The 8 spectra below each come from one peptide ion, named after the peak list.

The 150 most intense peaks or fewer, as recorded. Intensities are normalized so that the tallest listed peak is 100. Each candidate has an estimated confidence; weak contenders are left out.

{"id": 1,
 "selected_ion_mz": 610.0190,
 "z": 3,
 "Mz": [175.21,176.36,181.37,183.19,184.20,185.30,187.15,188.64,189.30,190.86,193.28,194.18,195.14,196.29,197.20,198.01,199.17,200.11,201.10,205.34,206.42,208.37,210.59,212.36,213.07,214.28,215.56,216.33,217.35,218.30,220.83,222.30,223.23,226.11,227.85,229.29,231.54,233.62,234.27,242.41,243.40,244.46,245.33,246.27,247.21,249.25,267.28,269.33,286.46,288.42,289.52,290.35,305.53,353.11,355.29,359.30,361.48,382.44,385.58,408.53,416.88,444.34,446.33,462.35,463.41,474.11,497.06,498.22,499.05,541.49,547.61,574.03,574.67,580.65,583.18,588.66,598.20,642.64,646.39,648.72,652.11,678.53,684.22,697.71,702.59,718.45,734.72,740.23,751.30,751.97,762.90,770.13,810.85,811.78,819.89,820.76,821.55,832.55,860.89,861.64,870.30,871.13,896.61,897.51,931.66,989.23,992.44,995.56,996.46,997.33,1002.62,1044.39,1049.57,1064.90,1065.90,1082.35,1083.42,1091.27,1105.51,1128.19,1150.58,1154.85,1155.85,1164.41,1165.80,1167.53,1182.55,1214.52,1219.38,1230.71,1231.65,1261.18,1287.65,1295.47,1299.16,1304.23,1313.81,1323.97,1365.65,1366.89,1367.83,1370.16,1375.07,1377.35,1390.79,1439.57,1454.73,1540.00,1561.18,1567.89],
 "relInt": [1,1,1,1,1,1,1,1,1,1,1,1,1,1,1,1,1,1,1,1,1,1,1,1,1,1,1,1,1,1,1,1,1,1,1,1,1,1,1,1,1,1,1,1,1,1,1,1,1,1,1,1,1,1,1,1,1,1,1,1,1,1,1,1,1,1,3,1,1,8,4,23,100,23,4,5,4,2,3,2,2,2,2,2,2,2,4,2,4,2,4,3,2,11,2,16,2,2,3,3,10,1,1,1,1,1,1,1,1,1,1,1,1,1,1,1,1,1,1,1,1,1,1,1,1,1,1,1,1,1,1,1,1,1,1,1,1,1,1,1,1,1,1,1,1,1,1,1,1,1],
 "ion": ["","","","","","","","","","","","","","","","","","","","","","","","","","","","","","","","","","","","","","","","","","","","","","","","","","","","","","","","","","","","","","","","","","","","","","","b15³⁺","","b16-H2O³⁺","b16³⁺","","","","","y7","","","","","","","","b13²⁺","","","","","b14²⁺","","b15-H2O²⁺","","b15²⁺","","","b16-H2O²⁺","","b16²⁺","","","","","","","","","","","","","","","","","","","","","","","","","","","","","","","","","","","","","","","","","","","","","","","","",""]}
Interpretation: LDKVDILKQELATATVA
Confidence: 90%
Mass error: -0.1 ppm
Explained intensity: 64%
Neutral mass: 1827.035 Da

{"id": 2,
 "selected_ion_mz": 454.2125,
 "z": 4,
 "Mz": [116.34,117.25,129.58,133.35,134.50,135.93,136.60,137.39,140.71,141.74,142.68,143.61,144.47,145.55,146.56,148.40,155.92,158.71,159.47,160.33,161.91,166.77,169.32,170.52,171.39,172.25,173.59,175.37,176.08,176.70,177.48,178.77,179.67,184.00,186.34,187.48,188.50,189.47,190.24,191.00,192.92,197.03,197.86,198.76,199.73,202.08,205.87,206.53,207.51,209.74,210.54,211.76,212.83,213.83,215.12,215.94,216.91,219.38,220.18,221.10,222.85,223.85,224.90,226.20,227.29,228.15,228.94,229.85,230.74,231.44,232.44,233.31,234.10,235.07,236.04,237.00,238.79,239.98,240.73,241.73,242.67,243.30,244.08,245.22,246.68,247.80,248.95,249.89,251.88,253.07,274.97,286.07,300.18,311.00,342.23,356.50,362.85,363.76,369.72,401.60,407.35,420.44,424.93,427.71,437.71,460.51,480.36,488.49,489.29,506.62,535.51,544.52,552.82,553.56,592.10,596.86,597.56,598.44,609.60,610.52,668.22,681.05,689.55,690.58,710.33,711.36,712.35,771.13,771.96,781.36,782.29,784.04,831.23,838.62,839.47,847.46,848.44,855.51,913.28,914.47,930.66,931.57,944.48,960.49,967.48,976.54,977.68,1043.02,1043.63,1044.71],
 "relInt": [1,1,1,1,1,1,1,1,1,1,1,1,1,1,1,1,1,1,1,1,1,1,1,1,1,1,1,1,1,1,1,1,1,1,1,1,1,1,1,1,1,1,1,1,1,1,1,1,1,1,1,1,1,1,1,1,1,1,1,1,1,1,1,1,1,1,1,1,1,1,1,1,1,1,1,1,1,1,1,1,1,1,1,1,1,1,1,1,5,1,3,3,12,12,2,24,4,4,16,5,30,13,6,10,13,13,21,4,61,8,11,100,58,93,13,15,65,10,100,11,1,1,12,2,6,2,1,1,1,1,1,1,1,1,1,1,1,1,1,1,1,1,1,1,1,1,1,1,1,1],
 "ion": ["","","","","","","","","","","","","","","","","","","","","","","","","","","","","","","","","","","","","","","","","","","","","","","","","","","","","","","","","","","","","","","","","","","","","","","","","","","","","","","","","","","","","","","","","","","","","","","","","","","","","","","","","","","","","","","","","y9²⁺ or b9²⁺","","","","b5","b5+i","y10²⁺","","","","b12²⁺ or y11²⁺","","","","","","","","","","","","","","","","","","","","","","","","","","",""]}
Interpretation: HLEGC[+57.0215]LQEHSGEYVR
Confidence: 95%
Mass error: -0.2 ppm
Explained intensity: 31%
Neutral mass: 1812.821 Da

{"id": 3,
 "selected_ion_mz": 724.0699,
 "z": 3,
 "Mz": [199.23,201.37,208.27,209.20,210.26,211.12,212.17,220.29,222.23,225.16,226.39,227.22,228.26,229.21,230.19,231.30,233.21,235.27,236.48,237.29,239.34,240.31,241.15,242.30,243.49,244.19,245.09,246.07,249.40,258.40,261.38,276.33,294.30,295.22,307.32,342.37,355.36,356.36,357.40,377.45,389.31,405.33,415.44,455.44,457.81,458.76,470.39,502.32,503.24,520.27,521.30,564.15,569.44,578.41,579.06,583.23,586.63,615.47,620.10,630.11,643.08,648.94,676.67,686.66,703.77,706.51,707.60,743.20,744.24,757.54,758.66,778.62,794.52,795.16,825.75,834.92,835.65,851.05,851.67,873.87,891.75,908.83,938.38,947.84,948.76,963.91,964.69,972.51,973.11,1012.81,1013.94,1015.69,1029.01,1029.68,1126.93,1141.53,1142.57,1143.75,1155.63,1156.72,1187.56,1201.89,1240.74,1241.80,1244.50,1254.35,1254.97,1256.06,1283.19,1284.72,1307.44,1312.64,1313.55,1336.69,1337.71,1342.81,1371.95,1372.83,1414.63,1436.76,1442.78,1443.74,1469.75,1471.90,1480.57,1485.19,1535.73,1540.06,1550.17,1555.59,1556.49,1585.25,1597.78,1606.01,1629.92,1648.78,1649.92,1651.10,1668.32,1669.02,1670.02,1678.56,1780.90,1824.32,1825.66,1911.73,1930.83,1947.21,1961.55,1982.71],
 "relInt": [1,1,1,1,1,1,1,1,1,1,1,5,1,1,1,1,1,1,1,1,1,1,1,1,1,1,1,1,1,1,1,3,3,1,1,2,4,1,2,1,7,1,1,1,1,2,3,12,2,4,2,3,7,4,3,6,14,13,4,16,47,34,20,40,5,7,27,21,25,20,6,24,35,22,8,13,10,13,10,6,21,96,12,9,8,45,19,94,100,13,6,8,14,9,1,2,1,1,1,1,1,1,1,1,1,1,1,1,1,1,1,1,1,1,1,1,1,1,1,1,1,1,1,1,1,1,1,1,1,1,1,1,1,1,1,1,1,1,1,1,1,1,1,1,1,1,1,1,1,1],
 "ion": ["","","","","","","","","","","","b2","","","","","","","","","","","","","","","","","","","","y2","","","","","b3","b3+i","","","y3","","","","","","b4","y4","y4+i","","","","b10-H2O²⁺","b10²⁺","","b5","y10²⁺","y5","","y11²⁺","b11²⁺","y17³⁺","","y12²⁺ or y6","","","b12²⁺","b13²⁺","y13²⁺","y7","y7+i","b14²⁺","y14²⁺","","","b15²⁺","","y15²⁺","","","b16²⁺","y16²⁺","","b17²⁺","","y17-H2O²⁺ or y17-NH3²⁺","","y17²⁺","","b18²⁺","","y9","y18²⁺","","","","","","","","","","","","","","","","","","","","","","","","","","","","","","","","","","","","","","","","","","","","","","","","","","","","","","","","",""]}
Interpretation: ILQDLTDLSREEAAILLEK
Confidence: 99%
Mass error: -0.6 ppm
Explained intensity: 70%
Neutral mass: 2169.188 Da

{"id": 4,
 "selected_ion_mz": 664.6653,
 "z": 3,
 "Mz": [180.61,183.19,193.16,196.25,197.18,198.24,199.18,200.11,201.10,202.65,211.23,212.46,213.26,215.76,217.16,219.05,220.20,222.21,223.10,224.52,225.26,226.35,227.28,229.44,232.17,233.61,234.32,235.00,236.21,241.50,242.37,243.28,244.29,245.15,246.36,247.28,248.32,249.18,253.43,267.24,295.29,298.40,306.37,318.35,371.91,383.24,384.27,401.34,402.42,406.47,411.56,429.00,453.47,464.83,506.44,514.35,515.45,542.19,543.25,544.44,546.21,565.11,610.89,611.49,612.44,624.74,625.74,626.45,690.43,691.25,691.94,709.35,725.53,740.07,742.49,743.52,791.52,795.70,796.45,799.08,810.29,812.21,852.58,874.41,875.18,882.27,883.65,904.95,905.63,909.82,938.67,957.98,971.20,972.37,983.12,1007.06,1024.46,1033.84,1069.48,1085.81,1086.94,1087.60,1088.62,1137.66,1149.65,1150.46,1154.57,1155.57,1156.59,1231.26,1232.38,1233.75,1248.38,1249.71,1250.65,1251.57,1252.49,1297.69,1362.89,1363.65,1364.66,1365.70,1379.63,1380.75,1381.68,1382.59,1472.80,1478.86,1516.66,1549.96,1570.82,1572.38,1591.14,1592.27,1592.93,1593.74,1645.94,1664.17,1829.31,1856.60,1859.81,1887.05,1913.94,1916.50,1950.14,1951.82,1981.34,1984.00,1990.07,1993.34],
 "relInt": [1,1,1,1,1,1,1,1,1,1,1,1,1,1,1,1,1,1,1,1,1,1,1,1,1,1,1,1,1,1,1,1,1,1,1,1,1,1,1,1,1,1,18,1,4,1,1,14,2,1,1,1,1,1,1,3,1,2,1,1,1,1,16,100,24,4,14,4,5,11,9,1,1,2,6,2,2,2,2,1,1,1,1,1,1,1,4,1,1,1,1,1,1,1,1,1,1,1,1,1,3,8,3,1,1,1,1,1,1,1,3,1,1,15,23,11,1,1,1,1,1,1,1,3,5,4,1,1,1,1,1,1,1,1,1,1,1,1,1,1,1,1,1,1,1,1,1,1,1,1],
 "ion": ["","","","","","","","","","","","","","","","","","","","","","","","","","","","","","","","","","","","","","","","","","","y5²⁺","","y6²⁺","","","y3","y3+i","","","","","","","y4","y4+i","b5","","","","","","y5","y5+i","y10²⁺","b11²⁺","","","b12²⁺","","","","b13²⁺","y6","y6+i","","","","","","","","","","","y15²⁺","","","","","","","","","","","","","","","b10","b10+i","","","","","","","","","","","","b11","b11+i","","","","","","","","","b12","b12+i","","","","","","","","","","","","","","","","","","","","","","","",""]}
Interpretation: ILALMDSVDEYMPLPER
Confidence: 99%
Mass error: -0.2 ppm
Explained intensity: 71%
Neutral mass: 1990.974 Da

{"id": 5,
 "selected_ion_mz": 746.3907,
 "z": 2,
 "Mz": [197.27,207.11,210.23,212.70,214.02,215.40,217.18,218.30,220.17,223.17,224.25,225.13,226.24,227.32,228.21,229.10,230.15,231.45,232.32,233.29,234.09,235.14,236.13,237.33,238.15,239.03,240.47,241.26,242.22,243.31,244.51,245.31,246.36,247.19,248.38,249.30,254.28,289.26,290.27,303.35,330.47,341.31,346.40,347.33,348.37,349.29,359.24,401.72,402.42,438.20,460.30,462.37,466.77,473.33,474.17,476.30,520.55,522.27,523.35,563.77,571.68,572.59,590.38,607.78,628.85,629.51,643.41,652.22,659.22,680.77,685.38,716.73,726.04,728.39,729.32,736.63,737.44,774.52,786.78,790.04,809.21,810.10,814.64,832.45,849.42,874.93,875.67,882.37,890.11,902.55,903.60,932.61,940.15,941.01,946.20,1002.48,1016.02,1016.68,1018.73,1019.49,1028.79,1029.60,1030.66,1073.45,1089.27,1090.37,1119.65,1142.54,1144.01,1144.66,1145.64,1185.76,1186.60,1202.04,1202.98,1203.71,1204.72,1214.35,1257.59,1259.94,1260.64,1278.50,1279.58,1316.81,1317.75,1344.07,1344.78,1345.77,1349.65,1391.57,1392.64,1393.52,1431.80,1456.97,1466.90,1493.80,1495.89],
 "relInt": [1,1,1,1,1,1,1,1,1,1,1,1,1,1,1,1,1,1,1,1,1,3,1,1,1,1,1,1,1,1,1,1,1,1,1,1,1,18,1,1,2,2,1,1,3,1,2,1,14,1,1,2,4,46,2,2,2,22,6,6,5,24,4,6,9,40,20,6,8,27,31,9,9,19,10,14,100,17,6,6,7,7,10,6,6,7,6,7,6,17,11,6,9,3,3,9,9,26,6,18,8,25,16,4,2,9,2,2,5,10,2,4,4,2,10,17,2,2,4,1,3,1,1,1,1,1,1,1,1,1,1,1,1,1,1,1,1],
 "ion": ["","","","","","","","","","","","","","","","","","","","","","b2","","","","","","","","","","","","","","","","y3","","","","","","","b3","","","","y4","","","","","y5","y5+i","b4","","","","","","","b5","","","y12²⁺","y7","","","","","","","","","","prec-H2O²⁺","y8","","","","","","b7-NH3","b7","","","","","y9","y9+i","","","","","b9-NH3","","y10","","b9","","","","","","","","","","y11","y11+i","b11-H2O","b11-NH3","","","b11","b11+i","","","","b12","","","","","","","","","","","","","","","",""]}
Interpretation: AYLQNQMAVALGGR
Confidence: 99%
Mass error: +0.3 ppm
Explained intensity: 48%
Neutral mass: 1490.767 Da

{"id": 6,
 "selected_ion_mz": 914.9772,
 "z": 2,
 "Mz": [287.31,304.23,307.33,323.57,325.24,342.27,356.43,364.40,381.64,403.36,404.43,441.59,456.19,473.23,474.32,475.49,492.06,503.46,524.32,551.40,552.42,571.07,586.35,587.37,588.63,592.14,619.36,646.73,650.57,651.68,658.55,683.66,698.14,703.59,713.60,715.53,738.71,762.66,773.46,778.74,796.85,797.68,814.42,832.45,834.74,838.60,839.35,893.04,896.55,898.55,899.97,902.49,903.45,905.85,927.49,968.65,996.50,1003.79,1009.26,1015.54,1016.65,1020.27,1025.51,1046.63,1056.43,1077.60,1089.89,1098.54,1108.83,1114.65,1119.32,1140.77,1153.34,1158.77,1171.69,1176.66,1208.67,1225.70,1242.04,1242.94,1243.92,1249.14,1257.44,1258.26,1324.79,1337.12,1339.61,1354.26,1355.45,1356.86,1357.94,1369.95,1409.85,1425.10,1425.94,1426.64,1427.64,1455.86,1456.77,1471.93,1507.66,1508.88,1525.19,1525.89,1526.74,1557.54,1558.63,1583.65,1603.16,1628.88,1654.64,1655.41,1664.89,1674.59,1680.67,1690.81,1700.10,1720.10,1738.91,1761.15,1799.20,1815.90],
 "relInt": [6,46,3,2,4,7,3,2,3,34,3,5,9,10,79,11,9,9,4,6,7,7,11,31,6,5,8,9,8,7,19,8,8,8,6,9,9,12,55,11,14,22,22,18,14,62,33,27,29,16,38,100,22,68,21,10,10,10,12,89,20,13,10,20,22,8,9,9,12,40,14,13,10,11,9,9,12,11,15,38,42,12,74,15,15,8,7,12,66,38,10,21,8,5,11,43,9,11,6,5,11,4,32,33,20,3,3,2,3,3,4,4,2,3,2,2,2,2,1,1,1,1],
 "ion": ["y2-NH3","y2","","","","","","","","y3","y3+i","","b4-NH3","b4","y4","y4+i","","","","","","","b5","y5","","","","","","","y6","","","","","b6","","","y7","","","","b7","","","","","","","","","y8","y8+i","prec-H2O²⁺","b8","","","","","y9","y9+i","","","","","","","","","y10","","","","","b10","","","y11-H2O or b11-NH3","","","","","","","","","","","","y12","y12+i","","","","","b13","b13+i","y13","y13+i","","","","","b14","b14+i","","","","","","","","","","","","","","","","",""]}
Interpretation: MNQVLEVLEDALAVER
Confidence: 99%
Mass error: -0.1 ppm
Explained intensity: 45%
Neutral mass: 1827.940 Da

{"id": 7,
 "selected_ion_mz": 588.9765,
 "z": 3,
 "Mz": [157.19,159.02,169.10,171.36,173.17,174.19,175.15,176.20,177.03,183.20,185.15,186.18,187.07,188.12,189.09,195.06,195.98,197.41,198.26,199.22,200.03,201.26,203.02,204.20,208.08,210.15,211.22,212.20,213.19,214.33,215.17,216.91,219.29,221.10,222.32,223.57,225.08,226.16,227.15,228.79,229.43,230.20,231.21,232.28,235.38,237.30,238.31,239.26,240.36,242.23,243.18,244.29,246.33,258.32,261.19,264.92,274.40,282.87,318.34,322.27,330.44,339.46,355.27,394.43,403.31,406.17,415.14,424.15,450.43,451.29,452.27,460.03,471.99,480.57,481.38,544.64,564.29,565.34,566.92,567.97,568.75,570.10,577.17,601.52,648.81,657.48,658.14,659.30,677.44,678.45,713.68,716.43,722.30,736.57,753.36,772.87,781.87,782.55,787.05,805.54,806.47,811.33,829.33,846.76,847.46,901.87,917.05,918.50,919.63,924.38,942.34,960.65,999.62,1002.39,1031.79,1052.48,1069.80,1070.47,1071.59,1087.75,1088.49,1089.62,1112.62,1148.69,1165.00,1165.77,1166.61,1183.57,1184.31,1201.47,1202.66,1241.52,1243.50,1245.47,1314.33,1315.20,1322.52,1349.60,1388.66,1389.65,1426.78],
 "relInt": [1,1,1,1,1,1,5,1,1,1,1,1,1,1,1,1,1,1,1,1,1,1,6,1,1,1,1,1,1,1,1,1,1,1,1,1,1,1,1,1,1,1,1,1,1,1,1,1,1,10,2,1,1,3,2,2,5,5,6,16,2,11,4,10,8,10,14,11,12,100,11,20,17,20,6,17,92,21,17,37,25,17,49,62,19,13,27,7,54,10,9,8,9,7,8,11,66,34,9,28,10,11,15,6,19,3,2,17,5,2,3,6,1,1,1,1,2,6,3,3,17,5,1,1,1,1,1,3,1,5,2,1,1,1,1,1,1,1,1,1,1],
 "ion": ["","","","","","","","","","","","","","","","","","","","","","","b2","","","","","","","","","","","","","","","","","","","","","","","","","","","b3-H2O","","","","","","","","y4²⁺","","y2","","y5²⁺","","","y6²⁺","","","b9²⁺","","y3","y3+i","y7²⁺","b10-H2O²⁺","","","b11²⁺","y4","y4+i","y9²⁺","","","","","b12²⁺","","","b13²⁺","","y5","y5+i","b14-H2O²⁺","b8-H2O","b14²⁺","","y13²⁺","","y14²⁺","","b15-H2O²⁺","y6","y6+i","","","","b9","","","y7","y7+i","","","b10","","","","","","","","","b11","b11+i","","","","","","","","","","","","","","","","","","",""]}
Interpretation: TTGSTGQTILQLLEM[+15.9949]R
Confidence: 99%
Mass error: -0.6 ppm
Explained intensity: 64%
Neutral mass: 1763.908 Da

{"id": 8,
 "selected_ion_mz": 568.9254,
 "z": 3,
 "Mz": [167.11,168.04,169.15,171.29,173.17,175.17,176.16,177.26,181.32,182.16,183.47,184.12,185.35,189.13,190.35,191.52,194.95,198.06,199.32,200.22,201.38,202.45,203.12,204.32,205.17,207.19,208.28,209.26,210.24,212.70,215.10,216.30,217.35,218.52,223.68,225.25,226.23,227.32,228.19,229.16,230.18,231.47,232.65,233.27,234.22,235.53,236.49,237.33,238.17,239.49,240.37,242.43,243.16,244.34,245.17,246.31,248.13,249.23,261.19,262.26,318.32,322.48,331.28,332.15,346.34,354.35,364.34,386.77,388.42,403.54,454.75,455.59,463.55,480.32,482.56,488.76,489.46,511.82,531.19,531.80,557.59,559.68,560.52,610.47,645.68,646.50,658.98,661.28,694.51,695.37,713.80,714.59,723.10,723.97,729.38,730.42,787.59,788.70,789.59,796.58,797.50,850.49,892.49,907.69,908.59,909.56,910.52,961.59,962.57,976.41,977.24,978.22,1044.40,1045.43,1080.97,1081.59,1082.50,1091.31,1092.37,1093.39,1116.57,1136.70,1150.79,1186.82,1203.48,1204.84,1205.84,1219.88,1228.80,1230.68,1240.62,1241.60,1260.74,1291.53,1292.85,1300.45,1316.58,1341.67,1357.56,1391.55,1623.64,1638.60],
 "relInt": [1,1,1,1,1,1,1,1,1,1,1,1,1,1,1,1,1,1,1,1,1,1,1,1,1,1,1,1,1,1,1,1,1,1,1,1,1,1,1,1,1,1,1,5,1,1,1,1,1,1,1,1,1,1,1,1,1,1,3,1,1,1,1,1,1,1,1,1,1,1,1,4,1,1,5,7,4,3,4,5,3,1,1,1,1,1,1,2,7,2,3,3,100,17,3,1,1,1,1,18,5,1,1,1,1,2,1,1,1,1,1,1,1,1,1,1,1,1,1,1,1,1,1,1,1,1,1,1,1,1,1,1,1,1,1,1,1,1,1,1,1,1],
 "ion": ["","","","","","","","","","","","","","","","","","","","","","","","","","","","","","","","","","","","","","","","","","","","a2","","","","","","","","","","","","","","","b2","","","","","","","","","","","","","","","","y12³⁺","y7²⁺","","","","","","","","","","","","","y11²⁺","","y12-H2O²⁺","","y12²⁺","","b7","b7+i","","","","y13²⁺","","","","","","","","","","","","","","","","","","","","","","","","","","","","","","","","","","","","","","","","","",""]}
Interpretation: IFGPAKDWEC[+57.0215]HC[+57.0215]GK
Confidence: 90%
Mass error: -0.3 ppm
Explained intensity: 66%
Neutral mass: 1703.754 Da

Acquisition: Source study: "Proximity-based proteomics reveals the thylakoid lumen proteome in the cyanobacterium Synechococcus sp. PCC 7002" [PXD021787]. The study's record names Synechococcus sp. and Picosynechococcus sp. PCC 7002. The sample was digested using trypsin. The spectra were recorded on Q Exactive HF-X. Low-resolution MS/MS; allow 0.5 m/z on fragment masses.